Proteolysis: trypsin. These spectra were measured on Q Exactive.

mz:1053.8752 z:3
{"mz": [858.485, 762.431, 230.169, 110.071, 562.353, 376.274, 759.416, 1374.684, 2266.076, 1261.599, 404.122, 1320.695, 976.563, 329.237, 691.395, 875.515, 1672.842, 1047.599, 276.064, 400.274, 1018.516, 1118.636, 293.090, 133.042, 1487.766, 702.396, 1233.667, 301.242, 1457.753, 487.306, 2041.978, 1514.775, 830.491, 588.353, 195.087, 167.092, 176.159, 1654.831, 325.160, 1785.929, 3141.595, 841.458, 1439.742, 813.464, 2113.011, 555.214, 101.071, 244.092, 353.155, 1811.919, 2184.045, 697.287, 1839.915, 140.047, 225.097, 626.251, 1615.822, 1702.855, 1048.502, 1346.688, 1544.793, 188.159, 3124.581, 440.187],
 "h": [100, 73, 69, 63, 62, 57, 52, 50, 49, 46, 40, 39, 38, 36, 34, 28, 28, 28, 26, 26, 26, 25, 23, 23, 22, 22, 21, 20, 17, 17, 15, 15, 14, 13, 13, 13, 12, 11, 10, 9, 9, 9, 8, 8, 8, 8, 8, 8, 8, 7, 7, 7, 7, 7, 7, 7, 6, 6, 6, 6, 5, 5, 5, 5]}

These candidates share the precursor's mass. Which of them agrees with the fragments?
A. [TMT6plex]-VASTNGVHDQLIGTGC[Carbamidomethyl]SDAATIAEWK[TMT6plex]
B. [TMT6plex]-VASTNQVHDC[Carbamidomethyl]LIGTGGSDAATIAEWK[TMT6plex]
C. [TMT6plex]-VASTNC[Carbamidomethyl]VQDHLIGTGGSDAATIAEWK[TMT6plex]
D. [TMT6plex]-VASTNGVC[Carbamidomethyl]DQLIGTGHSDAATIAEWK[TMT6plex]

Answer: D, [TMT6plex]-VASTNGVC[Carbamidomethyl]DQLIGTGHSDAATIAEWK[TMT6plex].

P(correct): 99%
Fragment assignments: 858.49 is b(7), 762.43 is y(4), 230.17 is tag ion, 110.07 is imm. H, 562.35 is y(2), 376.27 is y(1), 759.42 is b(6), 1374.68 is b(11), 1261.60 is b(10), 404.12 is int C[Carbamidomethyl]DQ, 1320.70 is y(10), 976.56 is y(6), 329.24 is b(1), 691.40 is y(3), 875.52 is y(5), 1672.84 is y(14), 1047.60 is y(7), 276.06 is int C[Carbamidomethyl]D, 400.27 is b(2), 1018.52 is b(8), 1118.64 is y(8), 133.04 is imm. C(cam), 1487.77 is b(12), 702.40 is b(5), 1233.67 is y(9), 301.24 is a(1), 1457.75 is y(11), 487.31 is b(3), 2041.98 is b(18), 1514.78 is y(12), 830.49 is a(7), 588.35 is b(4), 195.09 is int GH, 167.09 is int GH-CO, 1654.83 is y(14)-H2O, 1785.93 is y(15), 841.46 is b(7)-NH3, 1439.74 is y(11)-H2O, 2113.01 is b(19), 101.07 is imm. Q, 244.09 is int DQ, 353.16 is int GTGH, 1811.92 is a(16), 2184.05 is b(20), 1839.92 is b(16), 225.10 is int HS, 1615.82 is y(13), 1702.86 is b(15), 1048.50 is b(19)-NH3^2, 1346.69 is a(11), 1544.79 is b(13)